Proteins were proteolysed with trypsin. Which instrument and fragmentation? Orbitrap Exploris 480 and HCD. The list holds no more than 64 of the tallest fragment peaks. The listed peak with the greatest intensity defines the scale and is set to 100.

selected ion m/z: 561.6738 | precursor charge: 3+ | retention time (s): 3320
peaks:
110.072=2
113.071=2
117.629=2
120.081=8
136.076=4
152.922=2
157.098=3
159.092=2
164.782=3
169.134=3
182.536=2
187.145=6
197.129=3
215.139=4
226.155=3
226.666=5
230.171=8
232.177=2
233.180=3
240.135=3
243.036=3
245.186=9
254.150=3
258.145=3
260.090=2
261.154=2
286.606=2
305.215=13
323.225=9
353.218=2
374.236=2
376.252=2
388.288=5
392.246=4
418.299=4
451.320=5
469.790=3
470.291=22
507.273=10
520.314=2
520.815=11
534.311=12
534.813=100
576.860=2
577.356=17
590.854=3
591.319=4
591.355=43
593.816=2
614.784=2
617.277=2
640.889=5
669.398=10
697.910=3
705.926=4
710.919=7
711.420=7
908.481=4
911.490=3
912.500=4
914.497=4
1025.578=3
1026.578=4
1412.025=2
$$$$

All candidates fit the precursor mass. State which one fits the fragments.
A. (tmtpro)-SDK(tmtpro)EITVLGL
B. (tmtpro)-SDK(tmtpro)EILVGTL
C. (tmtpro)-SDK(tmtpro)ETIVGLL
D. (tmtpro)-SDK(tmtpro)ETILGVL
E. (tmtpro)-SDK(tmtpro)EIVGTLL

E fits best. In terms of matched b and y ions, the counts are 5 for A, 5 for B, 5 for C, 4 for D and 8 for E.

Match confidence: confident
Ion assignments: int. VG 157.10 | int. TL-CO 187.15 | int. TL-H2O 197.13 | int. TL 215.14 | int. VGT-H2O 240.14 | y2 245.19 | int. VGT 258.15 | intact tag 305.22 | b1 392.25 | b3++ 470.29 | b2 507.27 | b4++ 534.81 | b5++ 591.36 | b6++ 640.89 | b7++ 669.40 | b8-H2O++ 710.92 | b8-H2O++ iso1 711.42